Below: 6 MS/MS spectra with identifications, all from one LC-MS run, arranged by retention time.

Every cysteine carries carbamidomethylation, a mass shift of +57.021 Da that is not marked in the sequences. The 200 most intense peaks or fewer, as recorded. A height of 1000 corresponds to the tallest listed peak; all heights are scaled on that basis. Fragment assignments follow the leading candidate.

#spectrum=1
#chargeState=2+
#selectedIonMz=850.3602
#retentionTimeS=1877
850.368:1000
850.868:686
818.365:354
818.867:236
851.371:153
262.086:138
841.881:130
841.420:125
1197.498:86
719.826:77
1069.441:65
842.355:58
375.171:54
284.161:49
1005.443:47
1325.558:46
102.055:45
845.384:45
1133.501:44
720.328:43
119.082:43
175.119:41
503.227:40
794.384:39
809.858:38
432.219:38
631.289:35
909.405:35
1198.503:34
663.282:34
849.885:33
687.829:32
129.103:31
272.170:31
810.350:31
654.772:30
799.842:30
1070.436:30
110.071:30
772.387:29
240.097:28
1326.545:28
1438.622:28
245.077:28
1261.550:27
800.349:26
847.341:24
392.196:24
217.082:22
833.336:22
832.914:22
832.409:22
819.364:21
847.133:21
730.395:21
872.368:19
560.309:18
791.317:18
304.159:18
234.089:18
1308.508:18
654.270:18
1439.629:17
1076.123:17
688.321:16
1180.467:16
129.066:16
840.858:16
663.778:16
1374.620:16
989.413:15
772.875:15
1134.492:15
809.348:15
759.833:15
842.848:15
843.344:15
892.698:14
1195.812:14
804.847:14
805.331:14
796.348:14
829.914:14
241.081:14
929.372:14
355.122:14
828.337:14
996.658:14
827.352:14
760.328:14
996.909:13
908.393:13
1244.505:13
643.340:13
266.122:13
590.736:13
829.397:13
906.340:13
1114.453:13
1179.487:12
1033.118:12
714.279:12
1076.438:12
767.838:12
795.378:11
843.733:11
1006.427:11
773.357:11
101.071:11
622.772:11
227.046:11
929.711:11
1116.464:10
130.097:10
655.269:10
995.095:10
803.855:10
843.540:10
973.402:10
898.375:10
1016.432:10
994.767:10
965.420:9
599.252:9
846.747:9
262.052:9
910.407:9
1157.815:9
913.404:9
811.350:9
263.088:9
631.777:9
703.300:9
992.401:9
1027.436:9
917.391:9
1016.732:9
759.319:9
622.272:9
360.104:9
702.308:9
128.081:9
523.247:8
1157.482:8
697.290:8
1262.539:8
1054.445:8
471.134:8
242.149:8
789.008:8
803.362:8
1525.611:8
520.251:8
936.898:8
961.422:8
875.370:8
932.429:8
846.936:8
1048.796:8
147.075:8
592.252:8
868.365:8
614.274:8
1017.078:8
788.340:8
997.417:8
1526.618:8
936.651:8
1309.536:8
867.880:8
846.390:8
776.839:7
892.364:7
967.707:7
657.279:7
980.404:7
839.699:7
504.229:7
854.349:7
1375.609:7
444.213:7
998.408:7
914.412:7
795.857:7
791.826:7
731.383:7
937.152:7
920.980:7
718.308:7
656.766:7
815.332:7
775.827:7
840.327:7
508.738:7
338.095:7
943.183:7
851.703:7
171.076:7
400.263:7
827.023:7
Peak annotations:
  175.119 y1
  304.159 y2
  432.219 y3
  560.309 y4
  794.384 y6
  909.405 y7
  1069.441 y8
  1197.498 y9
  599.252 y9++
  1325.558 y10
  663.282 y10++
  1438.622 y11
  719.826 y11++
  799.842 y12++
  262.086 b2
  375.171 b3
  503.227 b4
  631.289 b5
  791.317 b6
  906.340 b7
  1525.611 b12
  1005.443 y8-CH4SO
  1133.501 y9-CH4SO
  1179.487 y9-H2O
  1180.467 y9-NH3
  590.736 y9-NH3++
  1308.508 y10-NH3
  654.270 y10-H2O++
  654.772 y10-NH3++
  687.829 y11-CH4SO++
  767.838 y12-CH4SO++
  234.089 a2
  818.365 prec-CH4SO++
  850.368 prec++
  101.071 imm. Q
  102.055 imm. E
  263.088 b2 13C
  504.229 b4 13C
  655.269 y10-NH3++ 13C
  663.778 y10++ 13C
  720.328 y11++ 13C
  800.349 y12++ 13C
  818.867 prec-CH4SO++ 13C
  819.364 prec-CH4SO++ 13C2
  850.868 prec++ 13C
  851.371 prec++ 13C2
  910.407 y7 13C
  1070.436 y8 13C
  1198.503 y9 13C
  1439.629 y11 13C
  1526.618 b12 13C
Hits:
* TCLQQCDSM(ox)KQER, probability 99%
Calculated mass: 1698.7124 Da
Error: -3.8 ppm
Bonds covered: 11 of 12
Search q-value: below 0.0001
Residues the ladder does not order: S8-M9

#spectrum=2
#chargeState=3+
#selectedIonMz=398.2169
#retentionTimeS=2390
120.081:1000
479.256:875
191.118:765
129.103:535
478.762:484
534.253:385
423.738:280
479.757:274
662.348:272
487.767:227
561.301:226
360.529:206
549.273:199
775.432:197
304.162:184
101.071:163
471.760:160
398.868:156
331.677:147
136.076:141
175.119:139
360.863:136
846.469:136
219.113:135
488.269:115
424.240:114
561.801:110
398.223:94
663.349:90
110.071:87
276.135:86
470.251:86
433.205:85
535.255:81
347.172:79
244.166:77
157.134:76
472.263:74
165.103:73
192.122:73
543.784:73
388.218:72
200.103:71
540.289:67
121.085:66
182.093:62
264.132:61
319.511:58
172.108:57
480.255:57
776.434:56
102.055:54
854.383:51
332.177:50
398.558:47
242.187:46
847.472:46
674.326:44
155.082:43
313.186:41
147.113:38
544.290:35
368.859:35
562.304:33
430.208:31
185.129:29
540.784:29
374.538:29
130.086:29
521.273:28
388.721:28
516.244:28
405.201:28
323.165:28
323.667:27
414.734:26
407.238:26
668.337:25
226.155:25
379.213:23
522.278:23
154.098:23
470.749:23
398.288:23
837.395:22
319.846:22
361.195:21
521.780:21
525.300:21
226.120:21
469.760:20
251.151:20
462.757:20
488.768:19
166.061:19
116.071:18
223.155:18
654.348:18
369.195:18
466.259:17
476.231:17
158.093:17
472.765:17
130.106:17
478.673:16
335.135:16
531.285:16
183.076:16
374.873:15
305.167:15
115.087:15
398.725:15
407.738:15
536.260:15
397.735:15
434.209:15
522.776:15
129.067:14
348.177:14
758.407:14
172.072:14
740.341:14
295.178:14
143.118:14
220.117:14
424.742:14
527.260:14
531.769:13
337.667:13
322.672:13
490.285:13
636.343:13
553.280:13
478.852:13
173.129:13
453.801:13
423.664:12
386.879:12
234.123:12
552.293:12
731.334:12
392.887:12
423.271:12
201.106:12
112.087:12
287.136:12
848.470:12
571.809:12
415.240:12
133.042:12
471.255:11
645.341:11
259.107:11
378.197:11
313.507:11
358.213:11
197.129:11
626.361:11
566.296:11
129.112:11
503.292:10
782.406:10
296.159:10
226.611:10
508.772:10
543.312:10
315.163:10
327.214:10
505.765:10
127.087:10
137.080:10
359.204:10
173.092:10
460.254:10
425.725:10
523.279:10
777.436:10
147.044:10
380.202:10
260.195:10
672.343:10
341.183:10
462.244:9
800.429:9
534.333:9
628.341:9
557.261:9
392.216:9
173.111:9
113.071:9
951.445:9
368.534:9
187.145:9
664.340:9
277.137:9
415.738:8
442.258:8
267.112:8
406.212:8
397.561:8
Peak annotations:
  175.119 y1
  304.162 y2
  433.205 y3
  534.253 y4
  662.348 y5
  331.677 y5++
  775.432 y6
  388.218 y6++
  846.469 y7
  423.738 y7++
  487.767 y8++
  561.301 y9++
  374.538 y9+++
  219.113 b2
  347.172 b3
  158.093 y1-NH3
  287.136 y2-NH3
  516.244 y4-H2O
  322.672 y5-H2O++
  323.165 y5-NH3++
  758.407 y6-NH3
  379.213 y6-H2O++
  414.734 y7-H2O++
  478.762 y8-H2O++
  479.256 y8-NH3++
  552.293 y9-H2O++
  191.118 a2
  392.216 prec-H2O+++
  157.134 int AL-CO
  172.108 int QA-CO
  185.129 int AL
  200.103 int QA
  242.187 int LK
  276.135 int FQ
  313.186 int QAL
  460.254 int FQAL
  101.071 imm. Q
  102.055 imm. E
  112.087 imm. R-NH3
  120.081 imm. F
  129.112 imm. R
  121.085 imm. F 13C
  173.111 int QA-CO 13C
  192.122 a2 13C
  201.106 int QA 13C
  220.117 b2 13C
  277.137 int FQ 13C
  305.167 y2 13C
  332.177 y5++ 13C
  348.177 b3 13C
  374.873 y9+++ 13C
  388.721 y6++ 13C
  415.240 y7-H2O++ 13C
  415.738 y7-H2O++ 13C2
  424.240 y7++ 13C
  424.742 y7++ 13C2
  434.209 y3 13C
  479.757 y8-NH3++ 13C
  480.255 y8-NH3++ 13C2
  488.269 y8++ 13C
  488.768 y8++ 13C2
  535.255 y4 13C
  536.260 y4 13C2
  561.801 y9++ 13C
  562.304 y9++ 13C2
  663.349 y5 13C
  776.434 y6 13C
  777.436 y6 13C2
  847.472 y7 13C
  848.470 y7 13C2
Hits:
* AFQALKTEER, probability 99%
Calculated mass: 1191.6248 Da
Error: +3.4 ppm
Bonds covered: 9 of 9
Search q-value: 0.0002
Residues the ladder does not order: none

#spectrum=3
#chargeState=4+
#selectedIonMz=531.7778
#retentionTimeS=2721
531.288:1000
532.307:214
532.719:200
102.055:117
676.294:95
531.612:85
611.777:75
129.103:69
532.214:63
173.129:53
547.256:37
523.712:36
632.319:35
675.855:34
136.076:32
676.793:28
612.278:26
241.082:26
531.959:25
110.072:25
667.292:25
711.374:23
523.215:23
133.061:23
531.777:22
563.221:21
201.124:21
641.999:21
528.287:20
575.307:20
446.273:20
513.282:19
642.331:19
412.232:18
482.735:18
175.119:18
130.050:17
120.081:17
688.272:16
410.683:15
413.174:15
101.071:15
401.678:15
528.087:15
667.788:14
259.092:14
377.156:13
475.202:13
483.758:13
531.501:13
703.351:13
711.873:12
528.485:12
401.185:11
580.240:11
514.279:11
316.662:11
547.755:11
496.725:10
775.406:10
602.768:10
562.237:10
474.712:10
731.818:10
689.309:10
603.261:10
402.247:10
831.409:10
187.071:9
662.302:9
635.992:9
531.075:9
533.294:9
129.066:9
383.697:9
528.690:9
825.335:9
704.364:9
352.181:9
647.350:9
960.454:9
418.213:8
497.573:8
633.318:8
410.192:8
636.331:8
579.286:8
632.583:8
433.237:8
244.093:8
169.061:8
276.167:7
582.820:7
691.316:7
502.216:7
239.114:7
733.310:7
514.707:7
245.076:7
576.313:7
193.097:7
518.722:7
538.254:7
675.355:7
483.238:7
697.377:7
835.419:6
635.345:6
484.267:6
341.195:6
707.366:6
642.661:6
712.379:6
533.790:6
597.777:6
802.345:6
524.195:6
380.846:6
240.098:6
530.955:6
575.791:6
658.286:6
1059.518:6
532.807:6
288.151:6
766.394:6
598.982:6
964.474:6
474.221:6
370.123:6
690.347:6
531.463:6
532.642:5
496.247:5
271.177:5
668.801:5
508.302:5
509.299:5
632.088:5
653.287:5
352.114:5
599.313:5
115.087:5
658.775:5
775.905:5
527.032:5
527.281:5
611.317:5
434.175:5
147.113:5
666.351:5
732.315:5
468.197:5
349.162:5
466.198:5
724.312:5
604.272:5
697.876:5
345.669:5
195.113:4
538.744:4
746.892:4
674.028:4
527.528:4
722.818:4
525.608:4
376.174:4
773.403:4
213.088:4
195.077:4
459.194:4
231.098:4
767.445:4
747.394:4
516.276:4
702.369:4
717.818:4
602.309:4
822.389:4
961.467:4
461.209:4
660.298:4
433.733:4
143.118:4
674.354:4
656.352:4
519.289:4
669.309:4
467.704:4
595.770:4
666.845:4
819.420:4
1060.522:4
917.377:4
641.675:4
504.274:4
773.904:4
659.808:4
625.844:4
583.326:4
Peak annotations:
  147.113 y1
  341.195 y3
  412.232 y4
  288.151 y5++
  632.319 y6
  316.662 y6++
  703.351 y7
  352.181 y7++
  831.409 y9
  960.454 y10
  1059.518 y11
  598.982 y19+++
  641.999 y20+++
  201.124 b2
  483.758 b10++
  582.820 b12++
  647.350 b13++
  675.855 b14++
  711.374 b15++
  746.892 b16++
  775.406 b17++
  129.103 y1-H2O
  702.369 b15-H2O++
  766.394 b17-H2O++
  173.129 a2
  527.281 prec-H2O++++
  531.777 prec++++
  271.177 int KAA
  102.055 imm. E
  110.072 imm. H
  136.076 imm. Y
  527.528 prec-H2O++++ 13C
  583.326 b12++ 13C
  599.313 y19+++ 13C
  633.318 y6 13C
  642.331 y20+++ 13C
  642.661 y20+++ 13C2
  711.873 b15++ 13C
  712.379 b15++ 13C2
  747.394 b16++ 13C
  775.905 b17++ 13C
  1060.522 y11 13C
Hits:
* TVEGTKAAAHVVEGAAGYAGHK, probability 99%
Calculated mass: 2123.0760 Da
Error: +2.9 ppm
Bonds covered: 13 of 21
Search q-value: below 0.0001
Residues the ladder does not order: T1-V2, G4-H10, G20-H21

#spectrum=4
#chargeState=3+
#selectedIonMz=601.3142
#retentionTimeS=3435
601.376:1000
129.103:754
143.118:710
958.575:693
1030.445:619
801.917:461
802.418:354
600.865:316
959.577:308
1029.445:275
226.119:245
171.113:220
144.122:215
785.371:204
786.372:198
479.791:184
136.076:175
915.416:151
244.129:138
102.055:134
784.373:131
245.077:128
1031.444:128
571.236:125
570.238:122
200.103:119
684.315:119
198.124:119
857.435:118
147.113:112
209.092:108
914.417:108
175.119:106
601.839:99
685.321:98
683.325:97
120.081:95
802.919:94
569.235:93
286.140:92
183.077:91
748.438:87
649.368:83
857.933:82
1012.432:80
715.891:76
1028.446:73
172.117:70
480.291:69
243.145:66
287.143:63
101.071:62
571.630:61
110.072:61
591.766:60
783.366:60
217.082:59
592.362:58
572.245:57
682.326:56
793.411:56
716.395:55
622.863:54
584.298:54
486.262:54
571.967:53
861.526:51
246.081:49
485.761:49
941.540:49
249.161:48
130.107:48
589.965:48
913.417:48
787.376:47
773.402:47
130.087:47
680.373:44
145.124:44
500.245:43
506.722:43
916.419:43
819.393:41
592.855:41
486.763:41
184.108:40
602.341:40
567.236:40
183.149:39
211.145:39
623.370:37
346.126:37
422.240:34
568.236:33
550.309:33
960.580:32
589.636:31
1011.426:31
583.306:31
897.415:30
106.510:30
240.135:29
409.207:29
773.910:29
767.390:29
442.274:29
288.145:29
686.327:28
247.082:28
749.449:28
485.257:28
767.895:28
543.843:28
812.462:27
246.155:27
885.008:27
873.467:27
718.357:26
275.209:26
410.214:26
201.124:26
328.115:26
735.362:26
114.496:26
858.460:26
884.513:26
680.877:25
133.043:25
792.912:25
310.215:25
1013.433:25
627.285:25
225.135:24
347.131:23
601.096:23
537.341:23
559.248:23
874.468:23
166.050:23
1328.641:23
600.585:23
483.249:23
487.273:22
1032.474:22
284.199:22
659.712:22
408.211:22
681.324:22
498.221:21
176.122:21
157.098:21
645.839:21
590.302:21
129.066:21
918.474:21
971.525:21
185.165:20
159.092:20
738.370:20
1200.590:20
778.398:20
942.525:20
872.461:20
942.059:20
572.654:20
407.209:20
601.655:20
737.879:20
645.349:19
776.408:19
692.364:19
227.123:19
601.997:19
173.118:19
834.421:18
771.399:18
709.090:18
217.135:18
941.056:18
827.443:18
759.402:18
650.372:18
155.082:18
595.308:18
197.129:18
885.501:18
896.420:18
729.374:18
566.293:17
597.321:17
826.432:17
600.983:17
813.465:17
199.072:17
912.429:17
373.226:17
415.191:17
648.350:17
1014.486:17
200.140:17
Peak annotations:
  147.113 y1
  275.209 y2
  622.863 y10++
  680.373 y11++
  715.891 y12++
  773.402 y13++
  801.917 y14++
  200.103 b2
  129.103 y1-H2O
  130.087 y1-NH3
  792.912 y14-H2O++
  793.411 y14-NH3++
  857.435 y15-NH3++
  183.077 b2-NH3
  595.308 prec-H2O+++
  101.071 imm. Q
  159.092 imm. W
  130.107 y1-H2O 13C
  623.370 y10++ 13C
  680.877 y11++ 13C
  716.395 y12++ 13C
  773.910 y13++ 13C
  802.418 y14++ 13C
  802.919 y14++ 13C2
  857.933 y15-NH3++ 13C
Hits:
* AQGDADSALDRLWQKK, probability 90%
Calculated mass: 1800.9119 Da
Error: +4.9 ppm
Bonds covered: 7 of 15
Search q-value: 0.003
Residues the ladder does not order: A1-Q2, S7-Q14

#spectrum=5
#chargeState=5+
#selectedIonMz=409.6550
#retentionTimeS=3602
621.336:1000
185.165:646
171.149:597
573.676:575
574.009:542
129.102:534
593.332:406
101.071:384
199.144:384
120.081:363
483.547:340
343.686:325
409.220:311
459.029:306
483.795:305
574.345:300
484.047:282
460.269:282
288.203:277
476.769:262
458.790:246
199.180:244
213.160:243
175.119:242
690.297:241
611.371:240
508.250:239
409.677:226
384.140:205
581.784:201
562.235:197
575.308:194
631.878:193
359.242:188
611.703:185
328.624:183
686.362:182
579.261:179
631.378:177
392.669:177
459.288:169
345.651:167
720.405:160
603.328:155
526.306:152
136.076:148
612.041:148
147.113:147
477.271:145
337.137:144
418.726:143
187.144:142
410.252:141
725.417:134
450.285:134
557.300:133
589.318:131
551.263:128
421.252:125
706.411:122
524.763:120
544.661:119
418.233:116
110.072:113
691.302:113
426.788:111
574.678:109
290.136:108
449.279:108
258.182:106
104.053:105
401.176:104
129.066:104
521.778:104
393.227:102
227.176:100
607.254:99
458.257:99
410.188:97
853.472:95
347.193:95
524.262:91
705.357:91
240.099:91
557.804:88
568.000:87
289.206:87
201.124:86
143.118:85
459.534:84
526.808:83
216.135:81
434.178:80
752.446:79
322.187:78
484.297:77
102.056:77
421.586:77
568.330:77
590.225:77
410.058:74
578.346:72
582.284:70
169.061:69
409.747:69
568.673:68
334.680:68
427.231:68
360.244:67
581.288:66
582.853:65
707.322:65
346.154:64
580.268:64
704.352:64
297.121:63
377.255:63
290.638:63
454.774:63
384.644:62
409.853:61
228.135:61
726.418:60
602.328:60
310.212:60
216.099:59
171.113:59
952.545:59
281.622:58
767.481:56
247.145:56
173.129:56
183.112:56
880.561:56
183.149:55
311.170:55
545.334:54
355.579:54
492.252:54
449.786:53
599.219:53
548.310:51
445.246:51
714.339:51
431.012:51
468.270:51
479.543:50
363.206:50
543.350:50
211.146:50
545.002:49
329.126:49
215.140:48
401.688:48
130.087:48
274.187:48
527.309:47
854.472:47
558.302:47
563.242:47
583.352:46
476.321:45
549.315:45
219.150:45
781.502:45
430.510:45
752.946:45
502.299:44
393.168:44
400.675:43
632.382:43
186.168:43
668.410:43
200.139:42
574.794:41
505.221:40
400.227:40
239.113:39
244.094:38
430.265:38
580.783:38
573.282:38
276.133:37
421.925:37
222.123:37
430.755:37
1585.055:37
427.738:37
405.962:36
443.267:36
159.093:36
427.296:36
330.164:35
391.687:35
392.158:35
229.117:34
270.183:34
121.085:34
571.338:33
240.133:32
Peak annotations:
  175.119 y1
  322.187 y2
  450.285 y3
  578.346 y4
  725.417 y5
  363.206 y5++
  853.472 y6
  427.231 y6++
  952.545 y7
  476.769 y7++
  526.306 y8++
  582.853 y9++
  631.378 y10++
  421.252 y10+++
  752.446 y12++
  544.661 y13+++
  573.676 y14+++
  611.371 y15+++
  213.160 b2
  880.561 b8
  418.726 y6-NH3++
  185.165 a2
  310.212 int PLV
  101.071 imm. Q
  120.081 imm. F
  121.085 imm. F 13C
  186.168 a2 13C
  421.586 y10+++ 13C
  477.271 y7++ 13C
  526.808 y8++ 13C
  527.309 y8++ 13C2
  574.009 y14+++ 13C
  574.345 y14+++ 13C2
  574.678 y14+++ 13C3
  583.352 y9++ 13C
  611.703 y15+++ 13C
  612.041 y15+++ 13C2
  631.878 y10++ 13C
  632.382 y10++ 13C2
  726.418 y5 13C
  752.946 y12++ 13C
  854.472 y6 13C
Hits:
* LVLSKNKPLVVQFQKFR, probability 99%
Calculated mass: 2043.2357 Da
Error: +1.4 ppm
Bonds covered: 14 of 16
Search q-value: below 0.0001
Residues the ladder does not order: L1-V2, N6-K7

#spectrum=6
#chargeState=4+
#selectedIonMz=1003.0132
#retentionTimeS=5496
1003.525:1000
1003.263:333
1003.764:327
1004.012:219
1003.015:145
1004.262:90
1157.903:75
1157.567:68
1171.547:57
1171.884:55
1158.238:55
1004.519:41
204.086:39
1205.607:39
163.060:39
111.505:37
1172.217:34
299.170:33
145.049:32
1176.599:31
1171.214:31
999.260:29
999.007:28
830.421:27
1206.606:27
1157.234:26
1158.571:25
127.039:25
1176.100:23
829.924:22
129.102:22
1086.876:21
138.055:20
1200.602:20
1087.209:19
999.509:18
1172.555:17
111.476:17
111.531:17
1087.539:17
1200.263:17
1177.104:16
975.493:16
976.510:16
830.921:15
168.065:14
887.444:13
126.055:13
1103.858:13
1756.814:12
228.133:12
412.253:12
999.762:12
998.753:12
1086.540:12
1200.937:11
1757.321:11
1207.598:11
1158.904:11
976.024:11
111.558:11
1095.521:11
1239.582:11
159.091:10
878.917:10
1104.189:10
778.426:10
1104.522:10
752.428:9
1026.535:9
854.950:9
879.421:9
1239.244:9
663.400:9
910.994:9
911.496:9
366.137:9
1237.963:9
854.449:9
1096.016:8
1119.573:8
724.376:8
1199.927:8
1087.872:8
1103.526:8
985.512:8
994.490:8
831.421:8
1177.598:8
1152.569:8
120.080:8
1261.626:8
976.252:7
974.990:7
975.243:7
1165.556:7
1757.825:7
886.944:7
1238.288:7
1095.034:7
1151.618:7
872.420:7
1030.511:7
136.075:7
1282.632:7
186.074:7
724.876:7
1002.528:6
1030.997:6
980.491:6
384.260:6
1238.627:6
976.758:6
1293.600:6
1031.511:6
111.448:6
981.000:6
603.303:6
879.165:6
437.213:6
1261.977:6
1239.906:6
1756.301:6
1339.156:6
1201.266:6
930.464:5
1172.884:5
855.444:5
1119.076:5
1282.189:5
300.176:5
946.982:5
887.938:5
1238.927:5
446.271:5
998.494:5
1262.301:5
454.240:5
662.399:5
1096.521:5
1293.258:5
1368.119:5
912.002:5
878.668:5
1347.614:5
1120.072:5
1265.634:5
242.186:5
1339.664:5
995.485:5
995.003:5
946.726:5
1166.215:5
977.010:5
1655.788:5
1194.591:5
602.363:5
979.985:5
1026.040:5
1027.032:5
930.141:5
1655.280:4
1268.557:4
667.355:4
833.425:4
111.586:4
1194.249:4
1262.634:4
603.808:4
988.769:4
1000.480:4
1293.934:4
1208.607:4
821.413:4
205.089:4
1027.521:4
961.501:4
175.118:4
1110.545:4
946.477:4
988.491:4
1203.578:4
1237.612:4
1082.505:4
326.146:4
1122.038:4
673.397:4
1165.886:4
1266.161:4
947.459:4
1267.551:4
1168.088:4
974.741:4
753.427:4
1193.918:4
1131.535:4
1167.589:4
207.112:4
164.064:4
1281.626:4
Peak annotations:
  175.118 y1
  446.271 y4
  602.363 y6
  673.397 y7
  833.425 y8
  1205.607 y11
  603.303 y11++
  667.355 y12++
  724.376 y13++
  829.924 y15++
  886.944 y16++
  979.985 y17++
  1030.511 y18++
  1095.034 y19++
  1086.540 y29+++
  1157.234 y31+++
  1199.927 y32+++
  1237.612 y33+++
  974.741 y35++++
  228.133 b2
  299.170 b3
  412.253 b4
  752.428 b7
  854.449 b16++
  910.994 b17++
  1026.040 b19++
  1119.076 b20++
  1176.100 b21++
  821.413 y15-NH3++
  1167.589 b21-NH3++
  384.260 a4
  998.753 prec-NH3++++
  1003.015 prec++++
  326.146 int NPN
  454.240 int PNNK
  120.080 imm. F
  159.091 imm. W
  300.176 b3 13C
  603.808 y11++ 13C
  724.876 y13++ 13C
  753.427 b7 13C
  830.421 y15++ 13C
  830.921 y15++ 13C2
  831.421 y15++ 13C3
  854.950 b16++ 13C
  855.444 b16++ 13C2
  887.444 y16++ 13C
  887.938 y16++ 13C2
  911.496 b17++ 13C
  912.002 b17++ 13C2
  974.990 y35++++ 13C
  975.243 y35++++ 13C2
  975.493 y35++++ 13C3
  980.491 y17++ 13C
  981.000 y17++ 13C2
  999.007 prec-NH3++++ 13C
  999.260 prec-NH3++++ 13C2
  999.509 prec-NH3++++ 13C3
  1003.263 prec++++ 13C
  1026.535 b19++ 13C
  1027.032 b19++ 13C2
  1086.876 y29+++ 13C
  1087.209 y29+++ 13C2
  1087.539 y29+++ 13C3
  1119.573 b20++ 13C
  1120.072 b20++ 13C2
  1157.567 y31+++ 13C
  1157.903 y31+++ 13C2
  1158.238 y31+++ 13C3
  1168.088 b21-NH3++ 13C
  1176.599 b21++ 13C
  1177.104 b21++ 13C2
  1177.598 b21++ 13C3
  1200.263 y32+++ 13C
  1200.602 y32+++ 13C2
  1200.937 y32+++ 13C3
  1206.606 y11 13C
Hits:
* LNALKPDNRIESEGGLIETWNPNNKPFQCAGVALSR, probability 90%
Calculated mass: 4008.0276 Da
Error: -1.0 ppm
Bonds covered: 20 of 35
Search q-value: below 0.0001
Residues the ladder does not order: P6-D7, N8-L16, P22-N23, P26-Q28, G31-V32, A33-S35

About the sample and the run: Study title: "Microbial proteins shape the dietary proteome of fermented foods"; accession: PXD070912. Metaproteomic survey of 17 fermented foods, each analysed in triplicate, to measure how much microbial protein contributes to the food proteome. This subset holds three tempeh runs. Peptides were produced with trypsin as the protease. Which instrument and fragmentation? Orbitrap Exploris 480 and HCD.